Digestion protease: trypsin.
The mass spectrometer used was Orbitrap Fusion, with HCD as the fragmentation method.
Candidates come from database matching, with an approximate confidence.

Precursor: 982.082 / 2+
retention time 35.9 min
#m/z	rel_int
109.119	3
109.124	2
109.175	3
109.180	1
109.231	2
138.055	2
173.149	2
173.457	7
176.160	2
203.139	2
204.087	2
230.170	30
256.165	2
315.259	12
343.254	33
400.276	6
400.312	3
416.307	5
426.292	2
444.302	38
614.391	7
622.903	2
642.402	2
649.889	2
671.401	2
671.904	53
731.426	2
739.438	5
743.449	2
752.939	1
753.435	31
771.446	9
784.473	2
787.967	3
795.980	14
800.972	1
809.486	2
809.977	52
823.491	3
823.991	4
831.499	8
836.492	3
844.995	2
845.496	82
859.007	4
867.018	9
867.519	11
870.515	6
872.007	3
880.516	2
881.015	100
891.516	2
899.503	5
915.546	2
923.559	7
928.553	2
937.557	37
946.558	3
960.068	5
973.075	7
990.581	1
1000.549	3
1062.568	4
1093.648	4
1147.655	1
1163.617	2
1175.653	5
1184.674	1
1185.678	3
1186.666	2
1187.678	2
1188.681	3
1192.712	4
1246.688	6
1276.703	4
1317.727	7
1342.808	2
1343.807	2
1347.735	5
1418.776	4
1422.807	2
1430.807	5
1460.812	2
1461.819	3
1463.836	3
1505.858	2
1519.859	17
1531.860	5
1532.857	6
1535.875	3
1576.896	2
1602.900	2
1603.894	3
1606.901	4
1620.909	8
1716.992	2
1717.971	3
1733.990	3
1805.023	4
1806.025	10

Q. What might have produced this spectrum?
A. [+229.1629]-LTPTEVK[+229.1629]DYLAAIA (firm, 99%)

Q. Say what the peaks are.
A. b12 2+ 881.015 | b11 2+ 845.496 | b8 2+ 671.904 | b10 2+ 809.977 | b2 444.302 | b13 2+ 937.557 | b1 343.254 | b9 2+ 753.435 | whole tag 230.170 | y12 1519.859 | a1 315.259 | b5 771.446 | y13 1620.909 | p-H2O 2+ 973.075 | b7 2+ 614.391 | b6 870.515 | a2 416.307 | int PTEVK[+229.1629]D 899.503 | y8 1093.648 | y9 1192.712 | y13-H2O isotope 1603.894 | b11-H2O 2+ 836.492 | b12-H2O 2+ 872.007 | y13-H2O 1602.900 | b8 isotope 1343.807 | b4 642.402 | b8 1342.808 | int PTEVK[+229.1629] 784.473 | a5 743.449 | b9 1505.858 | b2-H2O 426.292 | y3-H2O 256.165 | b13-H2O 2+ 928.553 | y2 203.139 | y11 1422.807 | b10-H2O 2+ 800.972

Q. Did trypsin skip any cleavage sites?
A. Missed cleavages: 1; C-terminal to K7.